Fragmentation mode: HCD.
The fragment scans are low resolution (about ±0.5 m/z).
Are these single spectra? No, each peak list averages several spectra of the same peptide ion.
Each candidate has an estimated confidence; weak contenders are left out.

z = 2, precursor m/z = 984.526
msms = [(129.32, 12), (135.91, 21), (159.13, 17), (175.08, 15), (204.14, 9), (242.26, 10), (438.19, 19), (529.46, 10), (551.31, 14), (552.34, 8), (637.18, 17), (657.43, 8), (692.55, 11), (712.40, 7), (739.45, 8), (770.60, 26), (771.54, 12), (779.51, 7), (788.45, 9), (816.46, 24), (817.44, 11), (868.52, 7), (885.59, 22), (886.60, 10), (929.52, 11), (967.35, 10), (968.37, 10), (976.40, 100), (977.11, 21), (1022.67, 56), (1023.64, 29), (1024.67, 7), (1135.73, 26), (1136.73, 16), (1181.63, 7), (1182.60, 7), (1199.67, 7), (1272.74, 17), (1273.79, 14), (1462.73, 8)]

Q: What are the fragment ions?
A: 175.08 [y(1) +R]; 529.46 [y(4) +LQI]; 657.43 [y(5) +Q]; 770.60 [y(6) +L]; 885.59 [y(7) +D]; 1022.67 [y(8) +H]; 1135.73 [y(9) +I]; 1272.74 [y(10) +H]; 637.18 [y(10)²⁺]; 868.52 [y(7)-NH3]; 438.19 [b(3)-NH3]; 551.31 [b(4)-NH3]; 816.46 [b(6)-NH3]; 929.52 [b(7)-NH3]; 1181.63 [b(9)-NH3]; 976.40 [prec-NH3²⁺]; 771.54 [y(6) isotope]; 817.44 [b(6)-NH3 isotope]; 886.60 [y(7) isotope]; 1023.64 [y(8) isotope]; 1136.73 [y(9) isotope]; 1273.79 [y(10) isotope]

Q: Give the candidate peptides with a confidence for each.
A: QYYLQHIHDLQLQIR
Confidence in the match: very strong

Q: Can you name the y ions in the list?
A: y1, y4, y5, y6, y7, y8, y9 and y10.

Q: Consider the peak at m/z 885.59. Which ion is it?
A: Ion y(7) is the peak at m/z 885.59: the last 7 residues (DLQLQIR), charge 1+.